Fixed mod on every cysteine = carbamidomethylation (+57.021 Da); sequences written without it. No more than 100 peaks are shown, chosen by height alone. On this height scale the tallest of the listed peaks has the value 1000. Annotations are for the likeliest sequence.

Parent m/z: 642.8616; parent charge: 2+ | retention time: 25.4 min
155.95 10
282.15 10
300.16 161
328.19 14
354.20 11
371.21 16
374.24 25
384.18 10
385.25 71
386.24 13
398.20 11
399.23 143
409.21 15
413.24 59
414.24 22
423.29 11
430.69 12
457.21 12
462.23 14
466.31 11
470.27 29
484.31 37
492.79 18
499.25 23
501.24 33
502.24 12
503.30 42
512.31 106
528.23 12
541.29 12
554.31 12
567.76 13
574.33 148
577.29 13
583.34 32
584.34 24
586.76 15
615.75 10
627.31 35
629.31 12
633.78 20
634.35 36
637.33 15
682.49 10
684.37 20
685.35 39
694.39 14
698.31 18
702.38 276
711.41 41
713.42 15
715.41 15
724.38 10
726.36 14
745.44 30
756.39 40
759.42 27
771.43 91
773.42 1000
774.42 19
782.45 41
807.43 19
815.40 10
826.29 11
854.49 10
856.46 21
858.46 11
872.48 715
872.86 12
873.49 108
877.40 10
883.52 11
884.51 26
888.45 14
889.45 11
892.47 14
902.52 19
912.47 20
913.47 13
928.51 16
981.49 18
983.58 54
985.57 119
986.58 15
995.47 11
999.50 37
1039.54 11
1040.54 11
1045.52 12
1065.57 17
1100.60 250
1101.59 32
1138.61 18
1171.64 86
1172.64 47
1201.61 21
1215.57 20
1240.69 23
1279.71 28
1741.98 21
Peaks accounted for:
y3 +QVK	374.24
y5 +AE	574.33
y6 +Q	702.38
y7 +A	773.42
y8 +V	872.48
y9 +I	985.57
y10 +D	1100.60
y11 +A	1171.64
b3 +IAD	300.16
b4 +I	413.24
b5 +V	512.31
b6 +A	583.34
b7 +Q	711.41
b8 +A	782.45
b10 +EQ	1039.54
b11 +V	1138.61
y6-H2O	684.37
y6-NH3	685.35
y7-NH3	756.39
b3-H2O	282.15
b7-NH3	694.39
a4	385.25
a5	484.31
precursor-NH3(2+)	634.35
int(DIV)	328.19
int(ADIV)	399.23
int(QAEQ)	457.21
b4 13C	414.24
b6 13C	584.34
y7 13C	774.42
y8 13C	873.49
y9 13C	986.58
b10 13C	1040.54
y11 13C	1172.64
Proposed sequence: IADIVAQAEQVK, probability 99%
Monoisotopic mass: 1283.7085 Da; Mass error: +0.1 ppm; Share of listed intensity explained: 75%; Cleavages seen: 11 of 11; Stretches of unproven order: none

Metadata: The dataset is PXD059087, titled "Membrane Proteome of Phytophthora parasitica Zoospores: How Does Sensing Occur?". Organism: Phytophthora nicotianae. Conditions of this sample: material: zoospore cell body membrane fraction; time: zoospore stage; medium: V8 liquid medium, then 2% water agar for 7 days, zoospores released in water; extract: membrane-enriched (Mem-PER), SDS-PAGE gel band in-gel tryptic digest. Protease for the digest: trypsin. Instrument of acquisition: timsTOF Pro.